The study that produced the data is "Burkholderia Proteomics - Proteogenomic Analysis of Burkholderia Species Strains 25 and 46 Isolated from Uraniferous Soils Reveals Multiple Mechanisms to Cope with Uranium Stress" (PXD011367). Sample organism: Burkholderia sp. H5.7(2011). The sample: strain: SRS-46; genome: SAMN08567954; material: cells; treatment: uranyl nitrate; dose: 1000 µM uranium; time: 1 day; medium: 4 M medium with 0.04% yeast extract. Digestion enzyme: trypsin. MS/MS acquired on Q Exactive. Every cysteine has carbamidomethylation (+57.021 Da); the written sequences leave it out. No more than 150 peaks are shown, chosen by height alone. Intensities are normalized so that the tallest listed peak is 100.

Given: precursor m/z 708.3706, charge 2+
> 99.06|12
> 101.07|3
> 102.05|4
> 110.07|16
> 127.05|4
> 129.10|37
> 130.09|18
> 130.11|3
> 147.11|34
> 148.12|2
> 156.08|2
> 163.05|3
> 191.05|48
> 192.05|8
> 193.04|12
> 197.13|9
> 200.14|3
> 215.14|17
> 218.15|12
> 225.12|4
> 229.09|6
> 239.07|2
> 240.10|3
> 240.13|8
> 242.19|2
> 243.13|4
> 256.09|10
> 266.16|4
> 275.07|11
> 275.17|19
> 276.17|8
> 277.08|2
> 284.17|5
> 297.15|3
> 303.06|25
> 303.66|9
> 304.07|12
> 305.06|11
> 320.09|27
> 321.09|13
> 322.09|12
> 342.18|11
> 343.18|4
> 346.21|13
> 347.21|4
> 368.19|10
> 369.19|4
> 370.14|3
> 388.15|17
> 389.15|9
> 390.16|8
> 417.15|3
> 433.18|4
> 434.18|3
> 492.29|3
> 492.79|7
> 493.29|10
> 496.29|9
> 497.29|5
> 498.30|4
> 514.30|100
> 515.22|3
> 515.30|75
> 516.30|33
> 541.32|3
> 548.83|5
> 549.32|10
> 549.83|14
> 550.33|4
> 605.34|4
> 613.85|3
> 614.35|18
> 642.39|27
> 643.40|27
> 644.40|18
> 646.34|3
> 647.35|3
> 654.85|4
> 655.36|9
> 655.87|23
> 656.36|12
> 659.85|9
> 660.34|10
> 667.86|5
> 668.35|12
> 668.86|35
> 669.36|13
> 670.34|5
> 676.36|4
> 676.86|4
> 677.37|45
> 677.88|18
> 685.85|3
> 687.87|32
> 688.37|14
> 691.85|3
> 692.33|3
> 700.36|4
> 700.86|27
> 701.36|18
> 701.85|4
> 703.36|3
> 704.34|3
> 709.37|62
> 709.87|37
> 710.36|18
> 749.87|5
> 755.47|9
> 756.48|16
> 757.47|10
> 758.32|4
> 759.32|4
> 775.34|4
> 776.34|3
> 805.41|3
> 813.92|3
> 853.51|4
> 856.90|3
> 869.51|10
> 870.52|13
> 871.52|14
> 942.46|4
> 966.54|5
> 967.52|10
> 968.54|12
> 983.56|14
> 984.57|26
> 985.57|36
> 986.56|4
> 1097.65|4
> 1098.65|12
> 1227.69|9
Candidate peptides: {"(+43.01)-M(+15.99)ELNNLKPAAGAK": "90%"}
Calculated monoisotopic mass: 1414.7238 Da
Measured neutral mass: 1414.727 Da
Assigned peaks: 147.11 [y1 +K]; 218.15 [y2 +A]; 275.17 [y3 +G]; 346.21 [y4 +A]; 514.30 [y6 +PA]; 642.39 [y7 +K]; 755.47 [y8 +L]; 869.51 [y9 +N]; 983.56 [y10 +N]; 492.29 [y10²⁺]; 548.83 [y11²⁺ +L]; 191.05 [b1 +(+43.01)-M(+15.99)]; 320.09 [b2 +E]; 433.18 [b3 +L]; 129.10 [y1-H2O]; 130.09 [y1-NH3]; 200.14 [y2-H2O]; 966.54 [y10-NH3]; 256.09 [b2-CH4SO]; 163.05 [a1]; 240.13 [internal PAA]; 297.15 [internal PAAG]; 342.18 [internal LNN]; 368.19 [internal PAAGA]; 102.05 [imm(E)]; 130.11 [y1-H2O iso1]; 148.12 [y1 iso1]; 192.05 [b1 iso1]; 276.17 [y3 iso1]; 321.09 [b2 iso1]; 343.18 [internal LNN iso1]; 347.21 [y4 iso1]; 369.19 [internal PAAGA iso1]